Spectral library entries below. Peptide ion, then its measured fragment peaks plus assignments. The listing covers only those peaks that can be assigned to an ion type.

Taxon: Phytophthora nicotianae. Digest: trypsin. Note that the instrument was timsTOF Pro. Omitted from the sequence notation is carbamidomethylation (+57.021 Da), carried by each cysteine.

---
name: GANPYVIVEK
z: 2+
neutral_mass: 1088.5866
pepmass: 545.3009
masses: [360.19,375.22,472.76,473.28,474.23,488.31,572.34,585.27,587.38,701.39,750.44,796.43,830.48,847.49,961.54]
heights: [29,65,17,47,17,149,68,15,195,36,283,13,18,999,191]
ion: ["int(PYV)","y3","y8-NH3^2+","int(PYVI)","int(NPYV)","y4","int(PYVIV)","b6-NH3","y5","int(PYVIVE)","y6","b8-H2O","y7-NH3","y7","y8"]
Certainty: very strong